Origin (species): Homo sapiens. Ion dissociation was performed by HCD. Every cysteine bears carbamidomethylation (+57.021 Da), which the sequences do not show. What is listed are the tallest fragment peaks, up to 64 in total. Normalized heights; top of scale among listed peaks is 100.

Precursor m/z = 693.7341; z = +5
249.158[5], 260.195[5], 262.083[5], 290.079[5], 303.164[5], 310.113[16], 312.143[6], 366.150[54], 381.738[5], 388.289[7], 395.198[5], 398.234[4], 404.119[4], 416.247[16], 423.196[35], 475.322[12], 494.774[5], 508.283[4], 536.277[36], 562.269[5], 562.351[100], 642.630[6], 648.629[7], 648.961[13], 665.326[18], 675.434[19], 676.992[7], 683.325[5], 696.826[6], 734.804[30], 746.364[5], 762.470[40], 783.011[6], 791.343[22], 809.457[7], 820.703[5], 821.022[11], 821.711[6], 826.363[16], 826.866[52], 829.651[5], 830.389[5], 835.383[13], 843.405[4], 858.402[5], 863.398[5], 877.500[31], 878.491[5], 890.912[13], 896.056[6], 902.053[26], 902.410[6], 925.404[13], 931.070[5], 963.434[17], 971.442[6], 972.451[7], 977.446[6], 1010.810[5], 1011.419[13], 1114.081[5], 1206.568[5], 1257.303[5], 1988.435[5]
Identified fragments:
| m/z | ion |
|---|---|
| 260.195 | y2 +LK |
| 388.289 | y3 +K |
| 475.322 | y4 +S |
| 562.351 | y5 +S |
| 675.434 | y6 +I |
| 762.470 | y7 +S |
| 381.738 | y7 2+ |
| 877.500 | y8 +D |
| 562.269 | y14 3+ |
| 310.113 | b3 +HGD |
| 423.196 | b4 +L |
| 536.277 | b5 +L |
| 665.326 | b6 +E |
| 1011.419 | b9 +CAD |
| 734.804 | b13 2+ |
| 791.343 | b14 2+ +L |
| 826.866 | b15 2+ +A |
| 890.912 | b16 2+ +K |
| 972.451 | b17 2+ +Y |
| 648.629 | b17 3+ |
| 820.703 | b21 3+ |
| 863.398 | b22 3+ +Q |
| 494.774 | y9-NH3 2+ |
| 963.434 | b17-H2O 2+ |
| 395.198 | a4 |
| 508.283 | a5 |
| 262.083 | int(EC-CO) |
| 290.079 | int(EC) |
| 303.164 | int(SSK) |
| 404.119 | int(CEN) |
| 416.247 | int(ISSK) |
| 648.961 | b17 3+ 13C |
Match: HGDLLECADDRADLAKYICENQDSISSKLK
Match confidence: secure, 99%
Mods: only the fixed ones
Molecular formula: C144H234N42O53S2
Theoretical neutral mass: 3463.6348 Da
From protein: Albumin (ALB, P02768)
Residues: 271-300
Protein's organism: Homo sapiens